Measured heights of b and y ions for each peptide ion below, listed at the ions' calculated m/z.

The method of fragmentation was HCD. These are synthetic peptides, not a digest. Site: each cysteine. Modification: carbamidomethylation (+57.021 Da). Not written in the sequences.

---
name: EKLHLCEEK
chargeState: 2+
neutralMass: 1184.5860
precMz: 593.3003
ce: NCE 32
mz: [147.11, 258.14, 276.16, 371.23, 405.20, 408.19, 455.73, 464.73, 508.29, 528.78, 565.23, 678.31, 815.37, 910.45, 928.46, 1039.49]
i: [0.60, 0.43, 0.21, 0.39, 0.11, 0.30, 0.12, 0.28, 0.28, 0.34, 0.68, 0.76, 1.00, 0.30, 0.84, 0.23]
ion: ["y1", "b2", "y2", "b3", "y3", "y6++", "b7++", "y7++", "b4", "y8++", "y4", "y5", "y6", "b7", "y7", "b8"]

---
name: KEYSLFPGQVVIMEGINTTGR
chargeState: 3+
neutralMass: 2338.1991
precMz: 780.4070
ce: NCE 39
mz: [175.12, 232.14, 258.14, 333.19, 421.21, 434.24, 548.28, 575.30, 621.32, 645.35, 661.36, 718.38, 768.39, 847.43, 978.47, 1050.53, 1091.55, 1149.59, 1190.62]
i: [1.00, 0.05, 0.05, 0.08, 0.07, 0.11, 0.16, 0.07, 0.08, 0.07, 0.10, 0.53, 0.39, 0.42, 0.36, 0.24, 0.19, 0.16, 0.11]
ion: ["y1", "y2", "b2", "y3", "b3", "y4", "y5", "b10++", "b5", "y12++", "y6", "y7", "b6", "y8", "y9", "b9", "y10", "b10", "y11"]

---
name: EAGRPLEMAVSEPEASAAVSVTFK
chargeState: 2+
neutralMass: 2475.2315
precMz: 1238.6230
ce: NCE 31
mz: [147.11, 294.18, 395.23, 414.21, 494.30, 581.33, 624.35, 635.81, 680.40, 684.33, 748.86, 751.43, 753.39, 784.37, 822.47, 827.89, 863.41, 884.43, 898.93, 909.50, 948.46, 955.47, 980.54, 991.98, 1054.54, 1092.04, 1138.58, 1141.57, 1165.57, 1174.10, 1206.64, 1270.61, 1422.71, 1496.70, 1521.78, 1567.74, 1654.77, 1723.86, 1725.81, 1796.85, 1895.92, 1982.95]
i: [0.16, 0.35, 0.61, 0.19, 0.16, 0.65, 0.03, 0.08, 0.22, 0.04, 0.08, 0.17, 0.15, 0.12, 0.05, 0.10, 0.12, 0.07, 0.31, 0.11, 0.10, 0.13, 0.09, 0.06, 0.38, 0.04, 0.05, 0.17, 0.03, 0.10, 0.37, 1.00, 0.12, 0.18, 0.03, 0.12, 0.04, 0.04, 0.11, 0.13, 0.22, 0.05]
ion: ["y1", "y2", "y3", "b4", "y4", "y5", "b6", "b12++", "y6", "b13++", "b14++", "y7", "b7", "b15++", "y8", "b16++", "b17++", "b8", "b18++", "y9", "b19++", "b9", "y10", "b20++", "b10", "b22++", "y22++", "b11", "b23++", "y23++", "y12", "b12", "y14", "b14", "y15", "b15", "b16", "y17", "b17", "b18", "b19", "b20"]

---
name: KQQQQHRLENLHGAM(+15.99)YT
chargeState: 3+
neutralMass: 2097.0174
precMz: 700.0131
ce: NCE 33
mz: [120.07, 257.16, 283.13, 385.22, 430.16, 467.75, 524.29, 588.82, 645.84, 695.28, 702.38, 770.91, 778.40, 799.42, 834.94, 857.41, 908.46, 921.44, 985.47, 1403.75]
i: [0.17, 0.20, 0.37, 0.07, 0.20, 0.09, 0.04, 0.13, 0.37, 0.13, 1.00, 0.76, 0.07, 0.37, 0.70, 0.04, 0.35, 0.15, 0.15, 0.04]
ion: ["y1", "b2", "y2", "b3", "y3", "b7++", "b8++", "b9++", "b10++", "y6", "b11++", "b12++", "b6", "b13++", "b14++", "y14++", "b15++", "y15++", "y16++", "b11"]

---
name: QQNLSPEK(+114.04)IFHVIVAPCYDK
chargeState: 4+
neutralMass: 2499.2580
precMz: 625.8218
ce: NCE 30
mz: [147.11, 257.12, 262.14, 341.65, 371.17, 377.17, 425.20, 479.58, 484.25, 512.60, 571.28, 583.32, 585.23, 601.31, 644.00, 673.01, 674.84, 682.29, 731.38, 753.32, 768.40, 824.94, 852.39, 916.97, 965.48, 1009.01, 1064.54]
i: [0.14, 0.05, 0.05, 0.34, 0.11, 0.06, 0.09, 0.03, 0.19, 0.04, 0.19, 0.06, 0.08, 0.07, 0.62, 0.19, 0.07, 0.93, 0.11, 0.41, 0.07, 0.05, 0.53, 0.13, 1.00, 0.06, 0.16]
ion: ["y1", "b2", "y2", "y5++", "b3", "y6++", "y3", "b11+++", "b4", "b12+++", "b5", "b14+++", "y4", "y10++", "y15+++", "y16+++", "y11++", "y5", "y12++", "y6", "b12++", "b13++", "y7", "y14++", "y8", "y16++", "y9"]

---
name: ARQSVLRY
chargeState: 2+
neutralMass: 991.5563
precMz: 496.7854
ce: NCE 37
mz: [182.08, 228.15, 338.18, 406.25, 443.24, 451.27, 542.30, 550.33, 637.37, 655.39, 765.43]
i: [1.00, 0.16, 0.31, 0.18, 0.22, 0.16, 0.62, 0.15, 0.49, 0.44, 0.53]
ion: ["y1", "b2", "y2", "b7++", "b4", "y3", "b5", "y4", "y5", "b6", "y6"]

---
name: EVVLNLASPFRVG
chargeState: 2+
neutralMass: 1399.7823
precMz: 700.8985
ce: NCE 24
mz: [175.11, 229.12, 328.19, 331.21, 441.27, 478.28, 480.77, 537.31, 555.31, 575.33, 586.84, 613.85, 662.36, 663.38, 668.40, 733.40, 739.43, 826.47, 846.48, 960.53, 1073.61, 1172.68, 1226.69]
i: [0.03, 0.47, 0.56, 0.10, 0.17, 0.04, 0.02, 0.16, 0.18, 0.73, 0.10, 0.21, 0.87, 0.27, 0.26, 1.00, 0.12, 0.08, 0.32, 0.55, 0.32, 0.13, 0.02]
ion: ["y2", "b2", "b3", "y3", "b4", "y4", "y9++", "y10++", "b5", "y5", "y11++", "b11++", "y6", "b12++", "b6", "y7", "b7", "b8", "y8", "y9", "y10", "y11", "b11"]

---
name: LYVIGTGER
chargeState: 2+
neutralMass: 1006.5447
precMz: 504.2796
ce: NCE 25
mz: [175.12, 277.15, 361.18, 366.21, 376.22, 447.74, 462.23, 489.31, 519.25, 632.34, 731.40, 894.47]
i: [0.04, 0.94, 0.05, 0.07, 0.46, 0.02, 0.10, 0.04, 0.92, 0.91, 1.00, 0.09]
ion: ["y1", "b2", "y3", "y7++", "b3", "y8++", "y4", "b4", "y5", "y6", "y7", "y8"]

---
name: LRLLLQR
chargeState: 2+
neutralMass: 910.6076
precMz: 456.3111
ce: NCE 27
mz: [175.12, 270.19, 303.18, 305.23, 383.28, 399.77, 416.26, 496.36, 529.35, 609.44, 642.43, 737.50]
i: [0.92, 0.24, 0.07, 0.03, 0.06, 0.13, 0.24, 0.25, 0.30, 0.56, 1.00, 0.96]
ion: ["y1", "b2", "y2", "b5++", "b3", "y6++", "y3", "b4", "y4", "b5", "y5", "b6"]

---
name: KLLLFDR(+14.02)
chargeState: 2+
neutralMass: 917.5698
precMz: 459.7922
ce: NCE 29
mz: [189.13, 242.19, 304.16, 355.27, 451.23, 468.35, 564.31, 677.40, 730.45, 790.48]
i: [0.20, 0.09, 0.03, 0.06, 0.18, 0.03, 0.40, 1.00, 0.01, 0.55]
ion: ["y1", "b2", "y2", "b3", "y3", "b4", "y4", "y5", "b6", "y6"]

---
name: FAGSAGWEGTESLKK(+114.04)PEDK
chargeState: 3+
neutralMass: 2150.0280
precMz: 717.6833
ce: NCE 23
mz: [219.11, 262.14, 276.13, 363.17, 434.20, 488.24, 491.22, 529.80, 673.35, 677.30, 737.87, 830.91, 858.47, 859.42, 894.94, 938.46, 945.46, 966.97, 1002.49, 1002.97]
i: [0.26, 0.02, 0.05, 0.04, 0.04, 0.03, 0.01, 0.01, 0.06, 0.01, 0.07, 0.10, 0.01, 0.42, 0.26, 0.13, 0.02, 1.00, 0.20, 0.20]
ion: ["b2", "y2", "b3", "b4", "b5", "y4", "b6", "y8++", "y11++", "b7", "y12++", "y13++", "y6", "y14++", "y15++", "y16++", "b17++", "y17++", "y18++", "b18++"]

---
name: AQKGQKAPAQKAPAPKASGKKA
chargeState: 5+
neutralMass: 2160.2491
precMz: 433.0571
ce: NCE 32
mz: [200.10, 218.15, 245.65, 281.17, 318.86, 321.19, 328.20, 342.54, 345.22, 346.24, 356.71, 379.56, 385.22, 393.75, 403.24, 403.27, 405.24, 429.26, 435.59, 440.75, 459.27, 477.79, 483.96, 490.30, 507.64, 513.31, 534.31, 561.34, 568.83, 577.36, 604.35, 612.03, 641.37, 652.88, 676.90, 688.39, 689.43, 712.41, 725.43, 786.48, 809.46, 857.52, 880.50, 954.57, 1008.56, 1025.61]
i: [0.49, 0.42, 0.06, 0.11, 0.31, 0.09, 0.10, 0.02, 0.05, 0.05, 0.26, 0.02, 0.35, 0.94, 0.08, 0.07, 0.12, 0.27, 0.03, 0.14, 0.11, 1.00, 0.31, 0.33, 0.05, 0.53, 0.02, 0.51, 0.08, 0.13, 0.08, 0.03, 0.12, 0.03, 0.05, 0.03, 0.15, 0.12, 0.08, 0.50, 0.11, 0.08, 0.05, 0.14, 0.03, 0.05]
ion: ["b2", "y2", "y5++", "y6++", "y10+++", "b6++", "b3", "y11+++", "y7++", "y3", "b7++", "b11+++", "b4", "y8++", "b12+++", "y4", "b8++", "y9++", "b13+++", "b9++", "b14+++", "y10++", "y15+++", "y5", "y16+++", "y11++", "b16+++", "y6", "b11++", "y12++", "b12++", "y19+++", "b6", "b13++", "y14++", "b14++", "y7", "b7", "y15++", "y8", "b8", "y9", "b9", "y10", "b10", "y11"]

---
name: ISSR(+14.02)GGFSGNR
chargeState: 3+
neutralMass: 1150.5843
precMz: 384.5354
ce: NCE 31
mz: [175.12, 346.18, 433.22, 476.24, 519.76, 580.28, 637.31, 694.33]
i: [0.05, 0.03, 0.04, 0.16, 1.00, 0.01, 0.02, 0.10]
ion: ["y1", "y3", "y4", "y9++", "y10++", "y5", "y6", "y7"]